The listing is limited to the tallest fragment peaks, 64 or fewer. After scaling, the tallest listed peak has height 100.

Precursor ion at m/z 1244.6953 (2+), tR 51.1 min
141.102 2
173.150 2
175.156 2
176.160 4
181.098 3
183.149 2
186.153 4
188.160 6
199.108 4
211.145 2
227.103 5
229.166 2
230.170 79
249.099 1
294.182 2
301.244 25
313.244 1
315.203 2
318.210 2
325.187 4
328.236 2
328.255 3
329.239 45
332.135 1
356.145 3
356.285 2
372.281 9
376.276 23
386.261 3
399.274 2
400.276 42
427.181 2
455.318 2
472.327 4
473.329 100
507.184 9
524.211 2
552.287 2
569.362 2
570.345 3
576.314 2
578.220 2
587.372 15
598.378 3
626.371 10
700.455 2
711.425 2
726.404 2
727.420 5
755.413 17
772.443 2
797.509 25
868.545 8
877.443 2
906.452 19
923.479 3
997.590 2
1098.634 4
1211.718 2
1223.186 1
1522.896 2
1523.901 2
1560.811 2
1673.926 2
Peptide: no reliable match

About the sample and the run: Sample species: Mus musculus. Conditions of this sample: strain: C57BL/6 background; material: tibialis anterior muscle; health: mixed: healthy and Duchenne muscular dystrophy models; time: 16 weeks of age; multiplexed genotypes: wild type, mdx, mdx52 (3 mice each); fraction: IEF fraction 63. Peptides were generated by digestion with trypsin. Fragmentation was carried out by HCD, with Q Exactive as the instrument.